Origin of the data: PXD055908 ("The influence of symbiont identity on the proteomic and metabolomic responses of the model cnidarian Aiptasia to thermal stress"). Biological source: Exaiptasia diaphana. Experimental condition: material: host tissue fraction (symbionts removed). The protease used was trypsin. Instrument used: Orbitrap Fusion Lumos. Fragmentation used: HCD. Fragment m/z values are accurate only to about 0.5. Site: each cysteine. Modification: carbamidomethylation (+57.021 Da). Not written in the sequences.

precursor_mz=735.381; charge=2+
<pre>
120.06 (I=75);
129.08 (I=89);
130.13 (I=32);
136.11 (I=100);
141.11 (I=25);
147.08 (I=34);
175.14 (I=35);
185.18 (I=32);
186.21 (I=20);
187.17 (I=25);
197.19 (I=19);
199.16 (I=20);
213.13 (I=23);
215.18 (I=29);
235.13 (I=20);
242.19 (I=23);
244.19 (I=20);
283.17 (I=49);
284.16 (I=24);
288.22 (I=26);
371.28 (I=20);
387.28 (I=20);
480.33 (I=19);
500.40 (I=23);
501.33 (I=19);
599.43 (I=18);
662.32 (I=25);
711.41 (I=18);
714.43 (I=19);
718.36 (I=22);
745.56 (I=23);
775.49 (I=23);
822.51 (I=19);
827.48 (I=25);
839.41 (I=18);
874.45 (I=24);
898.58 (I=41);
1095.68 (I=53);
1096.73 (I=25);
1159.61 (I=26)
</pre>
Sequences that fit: {"FYGGM[Oxidation]ANNVLVLR": "99%"}
Monoisotopic mass: 1468.7497 Da | Intensity explained: 32% | Backbone bonds with an ion: 9 of 12 | Protein match: Amine oxidase (A0A913XCM1) | Organism: Exaiptasia diaphana | Observed mass: 1468.747 Da
What each peak is: 136.11 = imm(Y) | 175.14 = y1 | 283.17 = a2 | 288.22 = y2 | 387.28 = y3 | 500.40 = y4 | 599.43 = y5 | 662.32 = y12^2+ | 827.48 = y7 | 898.58 = y8 | 1159.61 = y11